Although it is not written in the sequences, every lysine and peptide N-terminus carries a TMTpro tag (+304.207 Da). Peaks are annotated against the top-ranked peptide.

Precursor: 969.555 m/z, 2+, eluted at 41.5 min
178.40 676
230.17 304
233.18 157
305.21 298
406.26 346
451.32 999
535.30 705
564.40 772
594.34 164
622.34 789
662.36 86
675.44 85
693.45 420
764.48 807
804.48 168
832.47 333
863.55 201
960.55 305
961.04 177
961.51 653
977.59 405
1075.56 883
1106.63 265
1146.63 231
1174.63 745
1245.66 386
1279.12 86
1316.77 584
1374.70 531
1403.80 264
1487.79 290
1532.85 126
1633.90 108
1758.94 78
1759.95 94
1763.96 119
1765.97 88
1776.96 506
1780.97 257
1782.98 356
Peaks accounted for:
305.21 whole tag
406.26 b1
451.32 y1
535.30 b2
564.40 y2
594.34 a3
622.34 b3
675.44 y3-18
693.45 y3
764.48 y4
804.48 a5
832.47 b5
863.55 y5
960.55 precursor-18^2
961.04 precursor-17^2
961.51 b6
977.59 y6
1075.56 b7
1106.63 y7
1146.63 a8
1174.63 b8
1245.66 b9
1316.77 y9
1374.70 b10
1403.80 y10
1487.79 b11
1532.85 y11
Possible peptides:
* TESPLENVAELK | 0.99
Monoisotopic mass: 1937.0967 Da
Cleavages seen: 10 of 11
Protein match: RNA polymerase II degradation factor 1 (DEF1, P35732)
Organism: Saccharomyces cerevisiae
Observed mass: 1937.095 Da
Order taken from the database: P4-L5

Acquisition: The sample was prepared from Saccharomyces cerevisiae. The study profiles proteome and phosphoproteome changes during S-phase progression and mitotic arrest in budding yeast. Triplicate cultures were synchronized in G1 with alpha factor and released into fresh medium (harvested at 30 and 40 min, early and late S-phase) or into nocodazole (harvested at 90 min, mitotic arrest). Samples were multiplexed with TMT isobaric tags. Sample conditions: strain: W303; material: cells; genotype: wild type; medium: YEPD (yeast extract, peptone, glucose); method: TMT isobaric labelling. Digestion: trypsin. Frag. method: HCD.